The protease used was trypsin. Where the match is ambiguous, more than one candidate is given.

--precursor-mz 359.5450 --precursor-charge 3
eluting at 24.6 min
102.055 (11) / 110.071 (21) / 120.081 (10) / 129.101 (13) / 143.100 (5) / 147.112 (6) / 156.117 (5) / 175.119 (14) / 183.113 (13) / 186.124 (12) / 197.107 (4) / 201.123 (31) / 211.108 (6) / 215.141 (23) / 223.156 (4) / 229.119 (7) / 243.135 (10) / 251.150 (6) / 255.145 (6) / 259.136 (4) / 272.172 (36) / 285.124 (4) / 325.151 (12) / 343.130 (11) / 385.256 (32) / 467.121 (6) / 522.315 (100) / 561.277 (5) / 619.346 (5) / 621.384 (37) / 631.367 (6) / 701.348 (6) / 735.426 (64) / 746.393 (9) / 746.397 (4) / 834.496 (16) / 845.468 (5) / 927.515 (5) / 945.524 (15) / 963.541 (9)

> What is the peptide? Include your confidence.
LEVNVHLPR
Match confidence: confident

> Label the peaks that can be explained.
102.055 → immonium E
110.071 → immonium H
175.119 → y1+
201.123 → internal-EV-CO
211.108 → internal-EV-H2O
215.141 → a2+
223.156 → internal-HL-CO
229.119 → internal-EV
243.135 → b2+
251.150 → internal-HL
255.145 → y2-NH3+
272.172 → y2+
385.256 → y3+
522.315 → y4+
621.384 → y5+
735.426 → y6+
834.496 → y7+
945.524 → y8-H2O+
963.541 → y8+

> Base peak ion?
The ion at m/z 522.315 is y4+, corresponding to the last 4 residues (HLPR), charge 1+.